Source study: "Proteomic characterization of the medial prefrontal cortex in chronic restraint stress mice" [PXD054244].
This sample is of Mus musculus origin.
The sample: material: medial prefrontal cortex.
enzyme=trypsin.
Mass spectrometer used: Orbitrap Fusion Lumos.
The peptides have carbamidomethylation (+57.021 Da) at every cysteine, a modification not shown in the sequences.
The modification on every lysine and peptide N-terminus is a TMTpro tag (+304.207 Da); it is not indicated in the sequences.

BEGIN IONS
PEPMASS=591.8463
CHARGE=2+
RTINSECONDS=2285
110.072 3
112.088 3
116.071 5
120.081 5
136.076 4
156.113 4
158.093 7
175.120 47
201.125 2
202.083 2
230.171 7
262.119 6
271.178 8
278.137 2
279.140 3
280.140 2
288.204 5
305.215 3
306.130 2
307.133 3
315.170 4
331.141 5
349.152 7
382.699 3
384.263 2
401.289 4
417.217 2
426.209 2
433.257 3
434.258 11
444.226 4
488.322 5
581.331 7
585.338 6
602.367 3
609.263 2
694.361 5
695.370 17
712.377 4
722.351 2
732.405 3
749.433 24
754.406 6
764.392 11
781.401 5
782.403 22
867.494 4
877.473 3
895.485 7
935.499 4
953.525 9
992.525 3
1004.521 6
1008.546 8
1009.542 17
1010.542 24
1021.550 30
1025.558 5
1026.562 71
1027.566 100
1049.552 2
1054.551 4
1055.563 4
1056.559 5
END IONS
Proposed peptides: {"EFNSLIR": "99%"}
Mods: only the fixed ones
Chemical formula: C47[13C]7H88N12[15N]2O15
Mass error: +4.3 ppm
Cleavages seen: 6 of 6
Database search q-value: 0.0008
Organism: Mus musculus
Peaks accounted for: 112.09 Imm-R-NH3, 120.08 Imm-F, 158.09 y1-NH3, 175.12 y1, 271.18 y2-NH3, 288.20 y2, 305.22 intact tag, 315.17 int(NSL), 331.14 int(FNS-H2O), 349.15 int(FNS), 384.26 y3-NH3, 401.29 y3, 434.26 b1, 488.32 y4, 581.33 b2, 585.34 y5-NH3, 602.37 y5, 695.37 b3, 732.41 y6-NH3, 749.43 y6, 754.41 a4, 764.39 b4-H2O, 782.40 b4, 867.49 a5, 877.47 b5-H2O, 895.49 b5